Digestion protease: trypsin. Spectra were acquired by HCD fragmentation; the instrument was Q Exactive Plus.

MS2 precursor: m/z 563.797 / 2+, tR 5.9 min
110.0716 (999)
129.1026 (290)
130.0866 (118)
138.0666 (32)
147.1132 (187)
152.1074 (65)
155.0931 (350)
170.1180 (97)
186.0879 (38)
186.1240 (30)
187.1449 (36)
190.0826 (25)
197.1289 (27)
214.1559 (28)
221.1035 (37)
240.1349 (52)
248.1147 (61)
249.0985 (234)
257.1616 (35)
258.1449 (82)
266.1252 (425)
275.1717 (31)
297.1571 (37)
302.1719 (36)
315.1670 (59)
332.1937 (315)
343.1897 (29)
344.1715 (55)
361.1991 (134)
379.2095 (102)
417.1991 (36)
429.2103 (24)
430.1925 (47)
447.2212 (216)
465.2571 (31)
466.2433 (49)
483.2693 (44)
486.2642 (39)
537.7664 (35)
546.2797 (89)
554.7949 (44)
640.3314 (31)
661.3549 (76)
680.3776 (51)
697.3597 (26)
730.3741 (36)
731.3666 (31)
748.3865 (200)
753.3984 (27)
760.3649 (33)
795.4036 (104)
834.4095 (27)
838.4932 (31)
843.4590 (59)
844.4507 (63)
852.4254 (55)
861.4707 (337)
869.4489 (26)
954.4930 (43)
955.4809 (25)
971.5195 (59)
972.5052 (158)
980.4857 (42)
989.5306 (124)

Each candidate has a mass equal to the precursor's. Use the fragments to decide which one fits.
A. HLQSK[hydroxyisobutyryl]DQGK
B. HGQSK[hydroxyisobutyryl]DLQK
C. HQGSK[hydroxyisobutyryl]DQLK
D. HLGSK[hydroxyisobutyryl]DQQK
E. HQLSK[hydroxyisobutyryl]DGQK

E - HQLSK[hydroxyisobutyryl]DGQK. Tally of matched b and y ions: 11 for A, 5 for B, 5 for C, 5 for D and 15 for E.

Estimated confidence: strong
What each peak is:
110.07,H immonium
129.10,y(1)-H2O
130.09,y(1)-NH3
147.11,y(1)
186.09,int(GQ)
248.11,b(2)-H2O
249.10,b(2)-NH3
257.16,y(2)-H2O
258.14,y(2)-NH3
266.13,b(2)
275.17,y(2)
302.17,int(SK[hydroxyisobutyryl])
315.17,y(3)-NH3
332.19,y(3)
361.20,b(3)-H2O
379.21,b(3)
417.20,int(SK[hydroxyisobutyryl]D)
429.21,y(4)-H2O
430.19,y(4)-NH3
447.22,y(4)
466.24,b(4)
486.26,y(8)-H2O^2
554.79,precursor-H2O^2
661.35,y(5)
680.38,b(5)
730.37,y(6)-H2O
731.37,y(6)-NH3
748.39,y(6)
795.40,b(6)
834.41,b(7)-H2O
843.46,y(7)-H2O
844.45,y(7)-NH3
852.43,b(7)
861.47,y(7)
971.52,y(8)-H2O
972.51,y(8)-NH3
980.49,b(8)
989.53,y(8)